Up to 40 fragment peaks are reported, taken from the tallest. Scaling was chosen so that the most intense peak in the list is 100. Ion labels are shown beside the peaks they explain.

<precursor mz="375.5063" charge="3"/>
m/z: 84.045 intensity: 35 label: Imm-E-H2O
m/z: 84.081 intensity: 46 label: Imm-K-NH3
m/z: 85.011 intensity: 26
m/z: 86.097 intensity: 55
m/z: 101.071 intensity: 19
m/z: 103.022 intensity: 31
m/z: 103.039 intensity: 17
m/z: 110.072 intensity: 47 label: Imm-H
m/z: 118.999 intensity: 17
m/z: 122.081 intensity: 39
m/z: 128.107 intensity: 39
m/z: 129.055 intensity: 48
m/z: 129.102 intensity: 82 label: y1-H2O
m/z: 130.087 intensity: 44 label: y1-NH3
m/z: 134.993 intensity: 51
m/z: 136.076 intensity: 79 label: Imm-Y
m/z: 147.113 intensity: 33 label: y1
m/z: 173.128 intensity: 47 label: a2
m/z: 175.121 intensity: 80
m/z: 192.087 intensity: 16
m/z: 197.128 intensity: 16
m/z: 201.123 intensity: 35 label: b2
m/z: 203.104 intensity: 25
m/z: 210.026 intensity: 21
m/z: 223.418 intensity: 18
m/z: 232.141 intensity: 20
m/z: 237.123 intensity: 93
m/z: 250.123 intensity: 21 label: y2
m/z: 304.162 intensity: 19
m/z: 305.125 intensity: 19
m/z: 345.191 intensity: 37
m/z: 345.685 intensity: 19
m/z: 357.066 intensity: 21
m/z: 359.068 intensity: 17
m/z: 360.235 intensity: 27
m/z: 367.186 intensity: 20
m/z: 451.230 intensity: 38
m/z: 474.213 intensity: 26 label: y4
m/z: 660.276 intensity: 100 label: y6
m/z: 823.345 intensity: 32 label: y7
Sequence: VTTYGESHCK
Estimated probability: 99%
Also possible: n/a
Modifications: none
Chemical formula: C47H73N13O17S
Precursor mass error: +0.2 ppm
Intensity explained: 42%
Protein match: Chorismate synthase ARO2 (ARO2, P28777)
Organism: Saccharomyces cerevisiae
Order not fixed by the main ion series: V1-T2, G5-E6, S7-H8

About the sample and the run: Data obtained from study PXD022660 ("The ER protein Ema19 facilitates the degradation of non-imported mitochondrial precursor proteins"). The study covers Chlamydomonas reinhardtii and Saccharomyces cerevisiae. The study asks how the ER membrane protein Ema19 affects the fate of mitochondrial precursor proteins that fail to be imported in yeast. Experimental condition: material: cell lysate; medium: full medium with 2% glucose; extract: GFP-Trap co-immunoprecipitation, on-bead tryptic digest. The proteins underwent trypsin digestion. Mass spectrometer used: Q Exactive HF. Processing: isotope clusters collapsed and converted to charge 1; other peaks left as measured.